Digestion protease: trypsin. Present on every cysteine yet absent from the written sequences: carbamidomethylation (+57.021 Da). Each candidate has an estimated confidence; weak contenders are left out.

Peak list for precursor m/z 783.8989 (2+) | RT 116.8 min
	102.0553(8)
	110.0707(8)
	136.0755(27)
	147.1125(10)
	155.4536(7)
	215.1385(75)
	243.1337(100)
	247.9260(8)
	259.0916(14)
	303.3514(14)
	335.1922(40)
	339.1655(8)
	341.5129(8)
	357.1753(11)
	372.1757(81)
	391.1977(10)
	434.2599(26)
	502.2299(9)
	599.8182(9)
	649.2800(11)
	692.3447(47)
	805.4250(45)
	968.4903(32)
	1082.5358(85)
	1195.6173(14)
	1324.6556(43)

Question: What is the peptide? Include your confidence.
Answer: IEEINYIEEVSTK, 99%

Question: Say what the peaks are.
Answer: 147.1125 is y1 +K, 335.1922 is y3 +ST, 434.2599 is y4 +V, 692.3447 is y6 +EE, 805.4250 is y7 +I, 968.4903 is y8 +Y, 1082.5358 is y9 +N, 1195.6173 is y10 +I, 1324.6556 is y11 +E, 243.1337 is b2 +IE, 372.1757 is b3 +E, 215.1385 is a2, 259.0916 is EE internal, 339.1655 is EIN-H2O internal, 357.1753 is EIN internal, 391.1977 is INY internal, 102.0553 is E immonium, 136.0755 is Y immonium

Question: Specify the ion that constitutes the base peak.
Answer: The m/z 243.1337 peak is b2, meaning the first 2 residues (IE), charge 1+.

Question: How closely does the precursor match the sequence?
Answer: By calculation the m/z is 783.8985, which means an error of +0.5 ppm.

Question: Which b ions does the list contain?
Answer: b2 and b3.

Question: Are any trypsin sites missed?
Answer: No missed cleavages.